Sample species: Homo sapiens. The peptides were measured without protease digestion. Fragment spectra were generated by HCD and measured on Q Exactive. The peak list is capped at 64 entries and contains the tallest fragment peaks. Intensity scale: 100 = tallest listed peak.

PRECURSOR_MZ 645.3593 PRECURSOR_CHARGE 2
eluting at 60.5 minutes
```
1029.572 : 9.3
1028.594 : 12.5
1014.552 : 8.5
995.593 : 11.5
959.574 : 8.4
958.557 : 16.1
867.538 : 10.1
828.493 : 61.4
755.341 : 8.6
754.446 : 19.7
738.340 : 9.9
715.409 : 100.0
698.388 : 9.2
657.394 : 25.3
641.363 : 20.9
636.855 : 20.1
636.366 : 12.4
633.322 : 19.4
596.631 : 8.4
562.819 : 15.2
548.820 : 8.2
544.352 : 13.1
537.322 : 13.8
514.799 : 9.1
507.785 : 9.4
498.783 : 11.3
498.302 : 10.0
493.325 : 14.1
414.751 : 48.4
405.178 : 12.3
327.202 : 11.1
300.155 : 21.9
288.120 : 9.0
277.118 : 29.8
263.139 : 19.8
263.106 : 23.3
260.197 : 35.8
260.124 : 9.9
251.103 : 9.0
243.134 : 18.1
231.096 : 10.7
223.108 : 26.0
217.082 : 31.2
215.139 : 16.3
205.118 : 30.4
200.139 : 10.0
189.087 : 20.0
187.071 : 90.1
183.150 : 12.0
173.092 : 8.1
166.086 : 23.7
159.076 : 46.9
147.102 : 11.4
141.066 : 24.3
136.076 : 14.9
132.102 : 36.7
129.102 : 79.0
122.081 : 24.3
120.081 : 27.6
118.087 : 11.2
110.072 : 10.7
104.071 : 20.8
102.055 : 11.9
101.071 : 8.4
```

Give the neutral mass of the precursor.
It comes to 1288.704 Da, via (m/z − 1.00728) × 2.

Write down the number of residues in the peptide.
11 residues.

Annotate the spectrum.
217.082 (b2) | 277.118 (y2-H2O) | 120.081 (Imm-F) | 657.394 (b6) | 166.086 (y1) | 636.855 (p-NH3(2+)) | 189.087 (a2) | 754.446 (b7) | 633.322 (y5) | 562.819 (b10(2+)) | 537.322 (y9(2+)) | 405.178 (y3-H2O) | 102.055 (Imm-E) | 995.593 (b9) | 867.538 (b8) | 498.302 (b9(2+)) | 260.124 (a3) | 288.120 (b3) | 101.071 (Imm-Q)

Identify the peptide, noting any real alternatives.
* SEAKKLPIQEF, secure